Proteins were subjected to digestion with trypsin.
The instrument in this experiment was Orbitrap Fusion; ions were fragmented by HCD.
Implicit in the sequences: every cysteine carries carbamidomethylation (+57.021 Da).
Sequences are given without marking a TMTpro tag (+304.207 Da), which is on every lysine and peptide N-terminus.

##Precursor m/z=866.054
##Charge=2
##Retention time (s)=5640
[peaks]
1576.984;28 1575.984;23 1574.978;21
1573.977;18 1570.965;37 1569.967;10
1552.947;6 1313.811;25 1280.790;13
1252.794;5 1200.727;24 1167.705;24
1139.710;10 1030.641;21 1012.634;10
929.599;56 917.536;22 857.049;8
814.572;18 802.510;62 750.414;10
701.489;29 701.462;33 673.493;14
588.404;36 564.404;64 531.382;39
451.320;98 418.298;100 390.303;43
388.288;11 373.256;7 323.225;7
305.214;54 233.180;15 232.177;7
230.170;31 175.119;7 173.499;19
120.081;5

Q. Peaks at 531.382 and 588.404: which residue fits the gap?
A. The difference is 57.022, which corresponds to glycine (G), residue mass 57.021.

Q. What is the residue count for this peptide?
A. It contains 10 residues.

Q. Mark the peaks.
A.
m/z 451.320: y1 +K
m/z 564.404: y2 +L
m/z 701.462: y3 +H
m/z 802.510: y4 +T
m/z 917.536: y5 +D
m/z 1200.727: y8 +GLL
m/z 1313.811: y9 +L
m/z 418.298: b1 +I
m/z 531.382: b2 +L
m/z 588.404: b3 +G
m/z 701.489: b4 +L
m/z 814.572: b5 +L
m/z 929.599: b6 +D
m/z 1030.641: b7 +T
m/z 1167.705: b8 +H
m/z 1280.790: b9 +L
m/z 1012.634: b7-H2O
m/z 390.303: a1
m/z 673.493: a4
m/z 1139.710: a8
m/z 1252.794: a9
m/z 857.049: prec-H2O^2+
m/z 305.214: cleaved tag

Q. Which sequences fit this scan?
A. {"ILGLLDTHLK": "high"}

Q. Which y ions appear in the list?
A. y1, y2, y3, y4, y5, y8 and y9.

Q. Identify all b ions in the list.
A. b1, b2, b3, b4, b5, b6, b7, b8 and b9.